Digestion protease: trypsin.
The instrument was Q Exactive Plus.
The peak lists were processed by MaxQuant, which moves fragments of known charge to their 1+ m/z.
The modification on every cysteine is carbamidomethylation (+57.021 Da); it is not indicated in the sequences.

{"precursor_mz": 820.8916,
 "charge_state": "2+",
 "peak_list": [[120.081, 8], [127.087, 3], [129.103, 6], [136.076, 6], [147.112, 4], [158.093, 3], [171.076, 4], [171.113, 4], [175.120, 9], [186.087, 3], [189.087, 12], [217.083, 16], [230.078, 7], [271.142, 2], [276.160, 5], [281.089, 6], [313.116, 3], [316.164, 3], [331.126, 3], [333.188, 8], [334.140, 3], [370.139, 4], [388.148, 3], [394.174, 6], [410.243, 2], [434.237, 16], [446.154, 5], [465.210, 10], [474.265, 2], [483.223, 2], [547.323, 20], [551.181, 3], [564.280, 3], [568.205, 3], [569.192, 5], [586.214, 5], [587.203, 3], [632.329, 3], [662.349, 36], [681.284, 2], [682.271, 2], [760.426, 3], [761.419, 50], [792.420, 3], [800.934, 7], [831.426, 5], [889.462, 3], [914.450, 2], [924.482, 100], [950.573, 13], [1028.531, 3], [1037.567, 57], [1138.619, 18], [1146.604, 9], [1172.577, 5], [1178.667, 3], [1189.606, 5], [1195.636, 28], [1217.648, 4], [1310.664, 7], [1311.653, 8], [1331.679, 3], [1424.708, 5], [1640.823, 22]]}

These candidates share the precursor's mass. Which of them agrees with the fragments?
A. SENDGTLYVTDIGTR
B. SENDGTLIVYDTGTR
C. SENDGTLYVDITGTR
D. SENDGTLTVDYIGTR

Answer: C, SENDGTLYVDITGTR. How many b and y ions does each candidate match? 13 for A, 12 for B, 15 for C and 11 for D.

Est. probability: 99%
Annotated peaks: 136.08 -> immonium Y | 158.09 -> y1-NH3 | 175.12 -> y1 | 189.09 -> a2 | 217.08 -> b2 | 230.08 -> internal ND | 313.12 -> b3-H2O | 316.16 -> y3-NH3 | 331.13 -> b3 | 333.19 -> y3 | 388.15 -> internal NDGT | 434.24 -> y4 | 446.15 -> b4 | 547.32 -> y5 | 586.21 -> b6-H2O | 587.20 -> b6-NH3 | 662.35 -> y6 | 761.42 -> y7 | 924.48 -> y8 | 1037.57 -> y9 | 1138.62 -> y10 | 1195.64 -> y11 | 1310.66 -> y12 | 1424.71 -> y13